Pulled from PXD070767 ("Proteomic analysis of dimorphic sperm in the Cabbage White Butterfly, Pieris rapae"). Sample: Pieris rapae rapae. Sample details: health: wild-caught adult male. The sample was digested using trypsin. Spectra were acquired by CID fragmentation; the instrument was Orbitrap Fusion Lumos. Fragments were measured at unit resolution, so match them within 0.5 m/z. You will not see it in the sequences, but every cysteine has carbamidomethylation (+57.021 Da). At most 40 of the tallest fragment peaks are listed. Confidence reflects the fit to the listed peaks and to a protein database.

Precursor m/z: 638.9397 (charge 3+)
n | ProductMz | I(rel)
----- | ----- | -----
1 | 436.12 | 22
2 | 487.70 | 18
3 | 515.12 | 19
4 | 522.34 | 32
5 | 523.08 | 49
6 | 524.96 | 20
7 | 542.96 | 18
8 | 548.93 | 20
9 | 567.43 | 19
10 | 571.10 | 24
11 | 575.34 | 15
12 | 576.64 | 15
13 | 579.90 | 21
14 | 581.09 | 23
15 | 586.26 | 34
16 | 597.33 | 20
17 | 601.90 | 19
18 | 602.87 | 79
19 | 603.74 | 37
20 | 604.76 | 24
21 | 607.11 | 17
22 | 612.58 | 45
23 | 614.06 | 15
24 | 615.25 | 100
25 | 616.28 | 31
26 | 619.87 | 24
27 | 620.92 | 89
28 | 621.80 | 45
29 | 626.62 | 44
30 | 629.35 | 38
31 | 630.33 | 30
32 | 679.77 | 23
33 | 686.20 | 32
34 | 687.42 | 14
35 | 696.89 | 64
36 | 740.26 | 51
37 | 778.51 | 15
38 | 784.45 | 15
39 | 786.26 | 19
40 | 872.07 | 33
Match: HEVYQEWADAYSCTR
Conf.: confident
Mods: only the fixed ones
Chemical formula: C83H115N23O28S
Calculated mass: 1913.8003 Da
Mass error: -1.6 ppm
Order taken from the database: H1-E6, W7-A8, C13-R15
Peak assignments: 436.12 = y3; 522.34 = b8 2+; 523.08 = y4; 579.90 = b9 2+; 615.25 = b10 2+; 686.20 = y5; 696.89 = b11 2+; 740.26 = b12 2+; 786.26 = b6; 872.07 = y7